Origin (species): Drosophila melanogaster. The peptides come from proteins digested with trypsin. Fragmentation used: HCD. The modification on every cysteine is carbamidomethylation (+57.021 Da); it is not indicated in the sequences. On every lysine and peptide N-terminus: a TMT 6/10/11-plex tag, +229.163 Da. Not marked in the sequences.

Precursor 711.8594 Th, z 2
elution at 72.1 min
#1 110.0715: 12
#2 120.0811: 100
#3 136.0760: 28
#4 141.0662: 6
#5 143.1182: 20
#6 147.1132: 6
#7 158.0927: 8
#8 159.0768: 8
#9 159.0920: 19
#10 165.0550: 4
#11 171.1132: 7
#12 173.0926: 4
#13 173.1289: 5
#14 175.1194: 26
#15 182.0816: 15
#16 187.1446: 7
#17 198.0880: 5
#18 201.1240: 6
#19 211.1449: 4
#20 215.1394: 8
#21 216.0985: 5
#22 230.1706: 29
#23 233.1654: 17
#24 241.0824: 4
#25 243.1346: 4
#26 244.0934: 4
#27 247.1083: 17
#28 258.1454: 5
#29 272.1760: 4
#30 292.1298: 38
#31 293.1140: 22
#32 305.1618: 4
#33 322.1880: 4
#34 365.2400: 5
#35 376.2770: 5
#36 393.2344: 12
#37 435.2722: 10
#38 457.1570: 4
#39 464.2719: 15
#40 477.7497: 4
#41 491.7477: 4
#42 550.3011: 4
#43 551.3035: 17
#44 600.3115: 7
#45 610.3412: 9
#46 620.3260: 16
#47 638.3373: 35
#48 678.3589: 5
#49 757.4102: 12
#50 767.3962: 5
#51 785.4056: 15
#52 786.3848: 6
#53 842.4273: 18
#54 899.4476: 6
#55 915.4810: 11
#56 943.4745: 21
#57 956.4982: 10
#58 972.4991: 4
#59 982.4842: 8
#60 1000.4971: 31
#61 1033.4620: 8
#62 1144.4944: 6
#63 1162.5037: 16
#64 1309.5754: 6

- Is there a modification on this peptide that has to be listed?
  No.

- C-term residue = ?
  That is tyrosine (Y).

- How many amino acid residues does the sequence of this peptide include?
  A total of 11 residues.

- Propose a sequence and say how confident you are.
  - YASSFGTGIQY: secure, 99%

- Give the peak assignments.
  182.0816: y1
393.2344: b1
464.2719: b2
551.3035: b3
638.3373: b4
785.4056: b5
842.4273: b6
943.4745: b7
1000.4971: b8
292.1298: y2-H2O
293.1140: y2-NH3
620.3260: b4-H2O
767.3962: b5-H2O
982.4842: b8-H2O
365.2400: a1
610.3412: a4
757.4102: a5
915.4810: a7
972.4991: a8
141.0662: AS-H2O internal
143.1182: GI-CO internal
159.0768: AS internal
171.1132: GI internal
198.0880: GTG-H2O internal
216.0985: GTG internal
120.0811: immonium F
136.0760: immonium Y
230.1706: intact tag